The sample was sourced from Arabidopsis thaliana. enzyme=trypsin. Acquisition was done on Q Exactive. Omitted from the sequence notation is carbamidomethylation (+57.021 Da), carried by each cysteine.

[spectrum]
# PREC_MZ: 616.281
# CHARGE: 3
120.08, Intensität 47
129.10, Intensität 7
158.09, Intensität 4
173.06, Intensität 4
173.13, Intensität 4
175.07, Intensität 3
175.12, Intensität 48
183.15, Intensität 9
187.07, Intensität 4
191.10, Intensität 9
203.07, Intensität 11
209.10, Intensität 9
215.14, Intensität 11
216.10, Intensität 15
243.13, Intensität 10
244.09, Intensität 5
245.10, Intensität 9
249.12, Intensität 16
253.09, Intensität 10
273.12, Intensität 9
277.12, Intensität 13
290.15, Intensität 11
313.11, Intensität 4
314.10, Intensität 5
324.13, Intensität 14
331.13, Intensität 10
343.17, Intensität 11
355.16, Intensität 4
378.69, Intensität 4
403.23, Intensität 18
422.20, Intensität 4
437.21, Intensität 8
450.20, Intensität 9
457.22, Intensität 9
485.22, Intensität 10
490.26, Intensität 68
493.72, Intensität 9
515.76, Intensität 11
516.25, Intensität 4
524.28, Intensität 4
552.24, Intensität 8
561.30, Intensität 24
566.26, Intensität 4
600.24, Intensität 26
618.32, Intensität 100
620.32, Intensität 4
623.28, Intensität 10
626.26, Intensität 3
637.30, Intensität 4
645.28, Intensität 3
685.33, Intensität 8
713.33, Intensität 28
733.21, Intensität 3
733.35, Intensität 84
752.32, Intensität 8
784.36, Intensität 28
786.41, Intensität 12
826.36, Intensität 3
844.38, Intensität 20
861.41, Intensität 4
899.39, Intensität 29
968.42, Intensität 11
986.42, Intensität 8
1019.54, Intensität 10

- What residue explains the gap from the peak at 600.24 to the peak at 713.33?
  With a residue mass of 113.08, leucine or isoleucine (L/I) matches the gap of 113.09.

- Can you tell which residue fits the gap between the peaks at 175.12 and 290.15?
  Measured gap 115.03 versus residue mass 115.03: a match to aspartate (D).

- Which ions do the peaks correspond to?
  175.12 is y1; 290.15 is y2; 403.23 is y3; 490.26 is y4; 561.30 is y5; 618.32 is y6; 733.35 is y7; 861.41 is y8; 277.12 is b2; 485.22 is b4; 600.24 is b5; 713.33 is b6; 784.36 is b7; 899.39 is b8; 450.20 is b8++; 986.42 is b9; 493.72 is b9++; 158.09 is y1-NH3; 273.12 is y2-NH3; 844.38 is y8-NH3; 422.20 is y8-H2O++; 968.42 is b9-H2O; 249.12 is a2; 457.22 is a4; 685.33 is a6; 173.06 is int DG; 175.07 is int DS-CO; 187.07 is int AD; 203.07 is int DS; 209.10 is int AH; 216.10 is int SQ; 244.09 is int QD; 253.09 is int HD; 313.11 is int DSQ-H2O; 324.13 is int AHD; 331.13 is int DSQ; 120.08 is imm F

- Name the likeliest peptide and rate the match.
  FEAHDLADSQDGASIDR - firm

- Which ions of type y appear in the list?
  y1, y2, y3, y4, y5, y6, y7 and y8.

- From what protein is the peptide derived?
  Beta-glucosidase 23 (BGLU23, Q9SR37), residues 277 to 293; it is shared, with other genes numbering 2.

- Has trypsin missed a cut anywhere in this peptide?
  No missed sites.